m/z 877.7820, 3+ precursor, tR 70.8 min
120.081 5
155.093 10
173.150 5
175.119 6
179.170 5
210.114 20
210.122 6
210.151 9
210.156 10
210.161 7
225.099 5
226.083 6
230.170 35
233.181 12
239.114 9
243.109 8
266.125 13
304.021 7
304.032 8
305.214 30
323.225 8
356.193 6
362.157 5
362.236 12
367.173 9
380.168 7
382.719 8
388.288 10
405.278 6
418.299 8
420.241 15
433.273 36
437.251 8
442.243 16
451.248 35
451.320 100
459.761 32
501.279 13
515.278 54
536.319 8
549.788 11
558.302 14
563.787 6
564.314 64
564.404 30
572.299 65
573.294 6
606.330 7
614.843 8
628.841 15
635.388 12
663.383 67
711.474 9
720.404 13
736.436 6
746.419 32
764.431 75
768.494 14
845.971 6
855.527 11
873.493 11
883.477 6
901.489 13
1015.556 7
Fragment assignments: y1 +K[+304.2071] = 451.320, y2 +I = 564.404, y3 +F = 711.474, y4 +G = 768.494, y5 +S = 855.527, y6 +C[+57.0215] = 1015.556, b1 +[+304.2071]-G = 362.236, b2 +A = 433.273, b3 +M = 564.314, b4 +V = 663.383, b5 +T = 764.431, b6 +H = 901.489, b6^2+ = 451.248, b7^2+ +Q = 515.278, b8^2+ +N = 572.299, b9^2+ +I = 628.841, b5-H2O = 746.419, b6-H2O = 883.477, b6-H2O^2+ = 442.243, b8-NH3^2+ = 563.787, a2 = 405.278, a3 = 536.319, a4 = 635.388, a5 = 736.436, a6 = 873.493, TH internal = 239.114, QN internal = 243.109, HQ internal = 266.125, QNI internal = 356.193, THQ internal = 367.173, HQN internal = 380.168, immonium F = 120.081, cleaved tag = 305.214
First choice: [+304.2071]-GAMVTHQNIMNDC[+57.0215]SGFIK[+304.2071] (firm)
Monoisotopic mass: 2630.3264 Da | Precursor error: -0.9 ppm | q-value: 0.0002 | Protein's organism: Rattus norvegicus | Precursor neutral mass: 2630.324 Da | Order not fixed by the main ion series: M10-D12

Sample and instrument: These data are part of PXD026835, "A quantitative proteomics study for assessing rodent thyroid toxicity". Derived from Rattus norvegicus. Recorded for this sample: strain: Wistar (RjHan:WI), male; material: liver; fraction: 1. The sample was digested using trypsin. The measurements used Q Exactive HF as the mass spectrometer and HCD for fragmentation.